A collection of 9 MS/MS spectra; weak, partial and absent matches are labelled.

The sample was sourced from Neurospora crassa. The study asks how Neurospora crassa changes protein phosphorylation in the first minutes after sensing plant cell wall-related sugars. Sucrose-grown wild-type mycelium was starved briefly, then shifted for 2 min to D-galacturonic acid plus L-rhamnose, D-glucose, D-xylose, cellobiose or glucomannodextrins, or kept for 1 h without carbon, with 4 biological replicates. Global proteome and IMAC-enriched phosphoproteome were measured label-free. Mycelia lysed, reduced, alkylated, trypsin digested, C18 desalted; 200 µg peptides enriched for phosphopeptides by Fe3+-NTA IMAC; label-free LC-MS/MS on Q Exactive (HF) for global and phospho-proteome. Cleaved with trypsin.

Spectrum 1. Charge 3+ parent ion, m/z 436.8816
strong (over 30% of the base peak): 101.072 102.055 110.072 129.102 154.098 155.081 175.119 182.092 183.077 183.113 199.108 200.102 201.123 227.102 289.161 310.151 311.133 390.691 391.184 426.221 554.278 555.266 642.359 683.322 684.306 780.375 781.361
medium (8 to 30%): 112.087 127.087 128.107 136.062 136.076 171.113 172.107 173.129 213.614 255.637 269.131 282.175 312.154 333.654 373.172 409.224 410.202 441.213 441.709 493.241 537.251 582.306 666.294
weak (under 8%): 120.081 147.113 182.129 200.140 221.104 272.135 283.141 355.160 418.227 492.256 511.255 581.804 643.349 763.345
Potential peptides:
- QAQVTPEQ(deam)HNR - weak
- QAQVTPEQHNR isolated at M+1 - very weak
- QAQ(deam)VTPEQHNR - very weak
Explained peaks (best match): 175.119 = y1; 289.161 = y2; 426.221 = y3; 213.614 = y3^2; 555.266 = y4; 684.306 = y5; 781.361 = y6; 391.184 = y6^2; 441.709 = y7^2; 200.102 = b2; 272.135 = y2-NH3; 537.251 = y4-H2O; 666.294 = y5-H2O; 333.654 = y5-H2O^2; 763.345 = y6-H2O; 182.092 = b2-H2O; 183.077 = b2-NH3; 310.151 = b3-H2O; 311.133 = b3-NH3; 409.224 = b4-H2O; 410.202 = b4-NH3; 511.255 = b5-NH3; 101.072 = a1; 172.107 = a2; 171.113 = int(TP-CO); 173.129 = int(VT-CO); 183.113 = int(VT-H2O); 199.108 = int(TP); 201.123 = int(VT); 227.102 = int(PE); 102.055 = E immonium; 110.072 = H immonium; 112.087 = R-NH3 immonium

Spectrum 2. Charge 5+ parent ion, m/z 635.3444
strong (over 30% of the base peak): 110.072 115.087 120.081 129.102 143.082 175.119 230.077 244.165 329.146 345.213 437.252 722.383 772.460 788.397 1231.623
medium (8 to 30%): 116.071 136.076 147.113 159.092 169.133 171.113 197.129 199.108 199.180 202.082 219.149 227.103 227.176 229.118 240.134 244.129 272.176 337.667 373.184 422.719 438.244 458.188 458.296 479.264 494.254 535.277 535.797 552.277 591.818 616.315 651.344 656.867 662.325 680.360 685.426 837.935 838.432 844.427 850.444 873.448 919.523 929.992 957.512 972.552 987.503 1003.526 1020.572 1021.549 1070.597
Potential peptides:
- AATPDGLGPHAVILLAVSEKPFHQAVDYVR isolated at M+1 - very strong
Explained peaks: 175.119 = y1; 437.252 = y3; 552.277 = y4; 651.344 = y5; 722.383 = y6; 850.444 = y7; 987.503 = y8; 494.254 = y8^2; 1231.623 = y10; 616.315 = y10^2; 680.360 = y11^2; 788.397 = y13^2; 837.935 = y14^2; 873.448 = y15^2; 929.992 = y16^2; 143.082 = b2; 244.129 = b3; 535.277 = b12-H2O^2; 591.818 = b13-H2O^2; 115.087 = a2; 171.113 = int(GL); 199.108 = int(TP); 199.180 = int(IL-CO); 227.176 = int(IL); 110.072 = H immonium; 120.081 = F immonium; 136.076 = Y immonium; 838.432 = y14^2 isotope

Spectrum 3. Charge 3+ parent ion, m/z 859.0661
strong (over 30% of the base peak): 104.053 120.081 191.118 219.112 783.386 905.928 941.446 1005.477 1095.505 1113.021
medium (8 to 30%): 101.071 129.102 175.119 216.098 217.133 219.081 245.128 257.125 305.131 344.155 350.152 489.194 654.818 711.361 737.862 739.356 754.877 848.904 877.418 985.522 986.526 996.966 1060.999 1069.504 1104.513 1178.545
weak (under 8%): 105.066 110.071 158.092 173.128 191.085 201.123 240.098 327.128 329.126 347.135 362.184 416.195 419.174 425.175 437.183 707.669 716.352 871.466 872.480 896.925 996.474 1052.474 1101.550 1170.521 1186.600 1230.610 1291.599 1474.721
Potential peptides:
- FAMSQQAGGMGSLGRPGAMGTMAFGR isolated at M+1 - very strong
Explained peaks: 175.119 = y1; 739.356 = y7; 1095.505 = y11; 654.818 = y13^2; 711.361 = y14^2; 754.877 = y15^2; 783.386 = y16^2; 848.904 = y17^2; 877.418 = y18^2; 905.928 = y19^2; 1005.477 = y21^2; 1069.504 = y22^2; 1113.021 = y23^2; 1178.545 = y24^2; 219.112 = b2; 350.152 = b3; 437.183 = b4; 158.092 = y1-NH3; 362.184 = y3-NH3; 1291.599 = y13-NH3; 896.925 = y19-H2O^2; 996.474 = y21-H2O^2; 996.966 = y21-NH3^2; 1060.999 = y22-NH3^2; 1104.513 = y23-NH3^2; 419.174 = b4-H2O; 191.118 = a2; 173.128 = int(SL-CO); 191.085 = int(MS-CO); 201.123 = int(SL); 216.098 = int(SQ); 219.081 = int(MS); 257.125 = int(QQ); 329.126 = int(MSQ-H2O); 344.155 = int(SQQ); 347.135 = int(MSQ); 101.071 = Q immonium; 104.053 = M immonium; 120.081 = F immonium

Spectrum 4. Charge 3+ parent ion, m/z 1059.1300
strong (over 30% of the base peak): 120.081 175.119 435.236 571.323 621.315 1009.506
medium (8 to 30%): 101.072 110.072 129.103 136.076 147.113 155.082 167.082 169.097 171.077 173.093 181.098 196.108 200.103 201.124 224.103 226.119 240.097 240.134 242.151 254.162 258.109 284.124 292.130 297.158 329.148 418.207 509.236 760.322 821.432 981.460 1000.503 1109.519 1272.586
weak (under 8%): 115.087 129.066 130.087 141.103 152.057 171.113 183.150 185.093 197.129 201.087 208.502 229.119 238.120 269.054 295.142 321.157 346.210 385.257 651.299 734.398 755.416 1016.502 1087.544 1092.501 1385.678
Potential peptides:
- TS(ph)PATEDLHQEATAEQIYQC(cam)SLWPYR isolated at M+1 - weak
- TS(ph)PATEDLHQ(deam)EATAEQIYQC(cam)SLWPYR - very weak
- TS(ph)PATEDLHQEATAEQ(deam)IYQC(cam)SLWPYR - very weak
- T(ph)SPATEDLHQEATAEQIYQC(cam)SLWPYR isolated at M+1 - very weak
Explained peaks (best match): 175.119 = y1; 435.236 = y3; 621.315 = y4; 734.398 = y5; 821.432 = y6; 981.460 = y7; 1109.519 = y8; 1272.586 = y9; 1385.678 = y10; 269.054 = b2; 321.157 = y2-NH3; 418.207 = y3-NH3; 1092.501 = y8-NH3; 171.077 = b2-H3PO4; 329.148 = int(QEA); 101.072 = Q immonium; 110.072 = H immonium; 136.076 = Y immonium

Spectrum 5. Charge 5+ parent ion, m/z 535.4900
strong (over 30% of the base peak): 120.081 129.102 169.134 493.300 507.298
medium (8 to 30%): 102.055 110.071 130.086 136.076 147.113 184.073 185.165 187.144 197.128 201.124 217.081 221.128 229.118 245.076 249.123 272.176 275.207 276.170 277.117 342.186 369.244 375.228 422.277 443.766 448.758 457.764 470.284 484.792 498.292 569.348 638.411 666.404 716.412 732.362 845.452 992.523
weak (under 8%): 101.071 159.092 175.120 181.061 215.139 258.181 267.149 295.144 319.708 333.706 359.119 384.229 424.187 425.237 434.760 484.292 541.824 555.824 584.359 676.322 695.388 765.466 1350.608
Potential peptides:
- RGQKPVTFVPVLDENFEFFFKK isolated at M+1 - strong
Explained peaks: 147.113 = y1; 275.207 = y2; 422.277 = y3; 569.348 = y4; 716.412 = y5; 845.452 = y6; 992.523 = y7; 732.362 = y11^2; 342.186 = b3; 470.284 = b4; 666.404 = b6; 333.706 = b6^2; 384.229 = b7^2; 457.764 = b8^2; 507.298 = b9^2; 555.824 = b10^2; 129.102 = y1-H2O; 130.086 = y1-NH3; 258.181 = y2-NH3; 375.228 = b7-H2O^2; 448.758 = b8-H2O^2; 498.292 = b9-H2O^2; 638.411 = a6; 169.134 = int(PV-CO); 197.128 = int(PV); 201.124 = int(VT); 217.081 = int(DE-CO); 221.128 = int(TF-CO); 229.118 = int(LD); 245.076 = int(DE); 249.123 = int(TF); 267.149 = int(FF-CO); 276.170 = int(FK); 277.117 = int(FE); 295.144 = int(FF); 359.119 = int(DEN); 424.187 = int(FEF); 425.237 = int(PVLD); 101.071 = Q immonium; 102.055 = E immonium; 120.081 = F immonium

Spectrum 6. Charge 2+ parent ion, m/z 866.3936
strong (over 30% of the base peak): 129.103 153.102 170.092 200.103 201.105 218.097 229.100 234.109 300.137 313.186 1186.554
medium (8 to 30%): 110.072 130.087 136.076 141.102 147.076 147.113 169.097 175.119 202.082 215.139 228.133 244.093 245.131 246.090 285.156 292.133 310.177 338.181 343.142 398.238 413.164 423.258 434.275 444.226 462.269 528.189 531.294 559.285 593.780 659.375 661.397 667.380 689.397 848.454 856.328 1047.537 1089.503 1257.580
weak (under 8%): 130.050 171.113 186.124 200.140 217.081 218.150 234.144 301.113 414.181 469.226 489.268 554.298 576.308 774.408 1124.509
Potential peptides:
- NMPMAPAEDDQEALAK isolated at M+1 - very strong
Explained peaks: 147.113 = y1; 218.150 = y2; 659.375 = y6; 774.408 = y7; 1089.503 = y10; 1186.554 = y11; 593.780 = y11^2; 1257.580 = y12; 246.090 = b2; 343.142 = b3; 129.103 = y1-H2O; 130.087 = y1-NH3; 200.140 = y2-H2O; 528.189 = b5-NH3; 218.097 = a2; 300.137 = int(PMA); 413.164 = int(PAED)

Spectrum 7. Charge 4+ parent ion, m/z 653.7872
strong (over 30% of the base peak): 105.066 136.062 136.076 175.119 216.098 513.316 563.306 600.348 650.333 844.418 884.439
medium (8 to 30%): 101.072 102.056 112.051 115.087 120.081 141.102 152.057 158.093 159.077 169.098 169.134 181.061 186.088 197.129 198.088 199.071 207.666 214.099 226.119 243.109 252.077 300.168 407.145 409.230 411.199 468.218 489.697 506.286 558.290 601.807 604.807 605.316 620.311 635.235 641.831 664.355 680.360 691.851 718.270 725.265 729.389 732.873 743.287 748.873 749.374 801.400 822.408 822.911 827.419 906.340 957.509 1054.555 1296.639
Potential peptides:
- S(ph)RT(ph)PMTGQGAPAGGQGIGYTGPPHR isolated at M+1 - very strong
Explained peaks: 175.119 = y1; 409.230 = y3; 506.286 = y4; 563.306 = y5; 664.355 = y6; 827.419 = y7; 884.439 = y8; 1054.555 = y10; 620.311 = y12^2; 1296.639 = y13; 732.873 = y15^2; 158.093 = y1-NH3; 407.145 = b3-H3PO4; 635.235 = b5-H3PO4; 489.697 = b9-H3PO4^2; 186.088 = int(AGG); 226.119 = int(GAP); 243.109 = int(GQG); 411.199 = int(PAGGQ); 468.218 = int(PAGGQG); 101.072 = Q immonium; 136.076 = Y immonium

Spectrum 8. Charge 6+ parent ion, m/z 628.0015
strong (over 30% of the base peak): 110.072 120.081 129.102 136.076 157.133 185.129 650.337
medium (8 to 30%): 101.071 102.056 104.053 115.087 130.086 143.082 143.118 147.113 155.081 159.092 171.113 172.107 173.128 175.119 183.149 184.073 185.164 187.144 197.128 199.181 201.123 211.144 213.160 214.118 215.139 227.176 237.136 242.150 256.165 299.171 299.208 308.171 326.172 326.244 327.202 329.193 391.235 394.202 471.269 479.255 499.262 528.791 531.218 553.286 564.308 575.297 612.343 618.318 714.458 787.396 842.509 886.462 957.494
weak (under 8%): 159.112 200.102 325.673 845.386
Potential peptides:
- LAAALQASQFEHTLQLGHVSMLTSVAVAVHPSHPGR isolated at M+2 - moderate
Explained peaks: 175.119 = y1; 329.193 = y3; 553.286 = y5; 650.337 = y6; 325.673 = y6^2; 787.396 = y7; 394.202 = y7^2; 886.462 = y8; 957.494 = y9; 479.255 = y9^2; 528.791 = y10^2; 564.308 = y11^2; 185.129 = b2; 256.165 = b3; 327.202 = b4; 157.133 = a2; 299.208 = a4; 115.087 = int(AA-CO); 143.082 = int(AA); 143.118 = int(LG-CO); 155.081 = int(PG); 171.113 = int(LG); 172.107 = int(QA-CO); 187.144 = int(TL-CO); 197.128 = int(TL-H2O); 200.102 = int(QA); 214.118 = int(AAA); 215.139 = int(TL); 237.136 = int(HV); 242.150 = int(LQ); 299.171 = int(QLG); 308.171 = int(LGH); 101.071 = Q immonium; 102.056 = E immonium; 104.053 = M immonium; 110.072 = H immonium; 120.081 = F immonium; 326.172 = y6^2 isotope

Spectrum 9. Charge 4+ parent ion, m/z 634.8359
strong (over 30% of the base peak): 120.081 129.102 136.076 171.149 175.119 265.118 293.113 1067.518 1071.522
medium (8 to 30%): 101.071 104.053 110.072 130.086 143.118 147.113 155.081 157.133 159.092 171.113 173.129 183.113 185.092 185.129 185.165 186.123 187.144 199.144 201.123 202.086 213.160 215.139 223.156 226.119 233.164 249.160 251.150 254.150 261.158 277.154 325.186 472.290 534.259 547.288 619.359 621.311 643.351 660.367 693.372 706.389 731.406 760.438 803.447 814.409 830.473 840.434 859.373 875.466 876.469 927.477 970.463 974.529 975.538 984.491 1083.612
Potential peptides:
- GVC(cam)KPGEMVLVLGKPGSGC(cam)TTFLK isolated at M+1 - weak
Explained peaks: 147.113 = y1; 970.463 = y9; 1067.518 = y10; 534.259 = y10^2; 859.373 = b8; 1071.522 = b10; 130.086 = y1-NH3; 830.473 = y16-NH3^2; 875.466 = b18-NH3^2; 129.102 = a2; 104.053 = M immonium; 120.081 = F immonium